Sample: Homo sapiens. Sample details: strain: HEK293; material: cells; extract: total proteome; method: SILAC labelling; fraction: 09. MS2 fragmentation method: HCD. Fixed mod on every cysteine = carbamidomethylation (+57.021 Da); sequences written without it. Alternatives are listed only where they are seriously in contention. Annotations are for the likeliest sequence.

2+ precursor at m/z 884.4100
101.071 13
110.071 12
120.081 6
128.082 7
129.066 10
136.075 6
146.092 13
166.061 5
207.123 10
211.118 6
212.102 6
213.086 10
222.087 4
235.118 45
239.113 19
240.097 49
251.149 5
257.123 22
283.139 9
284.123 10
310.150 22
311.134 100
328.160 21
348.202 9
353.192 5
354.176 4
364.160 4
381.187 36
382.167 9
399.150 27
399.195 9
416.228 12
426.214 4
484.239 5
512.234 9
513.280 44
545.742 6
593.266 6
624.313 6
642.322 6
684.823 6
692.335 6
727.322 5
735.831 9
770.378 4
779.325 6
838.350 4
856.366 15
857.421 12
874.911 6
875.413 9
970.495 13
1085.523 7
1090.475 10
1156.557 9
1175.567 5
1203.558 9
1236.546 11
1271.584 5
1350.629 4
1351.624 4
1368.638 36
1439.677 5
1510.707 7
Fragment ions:
y3	416.228
y4	513.280
y5	642.322
y6	770.378
y8	970.495
y9	1085.523
y10	1156.557
y11	1271.584
y12	1368.638
y12(2+)	684.823
y13	1439.677
y14	1510.707
b2	257.123
b3	328.160
b4	399.195
y5-H2O	624.313
y12-H2O	1350.629
b2-H2O	239.113
b2-NH3	240.097
b3-H2O	310.150
b3-NH3	311.134
b4-H2O	381.187
b4-NH3	382.167
b6-H2O	593.266
b8-H2O	779.325
b12-H2O	1236.546
b14-H2O(2+)	735.831
a1	101.071
parent-H2O(2+)	874.911
int PH-CO	207.123
int PD	213.086
int PH	235.118
int HL	251.149
int APD	284.123
int PHL	348.202
int EPH	364.160
int PDAD	399.150
int PDADL	512.234
H immonium	110.071
F immonium	120.081
parent-H2O(2+) M+1	875.413
y12-H2O M+1	1351.624
Sequence: QQAAPDADLSQEPHLF at M+1
Probability: 90%
Calculated mass: 1765.8271 Da; Matched intensity: 81%; Bond coverage: 11 of 15; Organism: Homo sapiens; Measured neutral mass: 1766.805 Da (M+1 peak)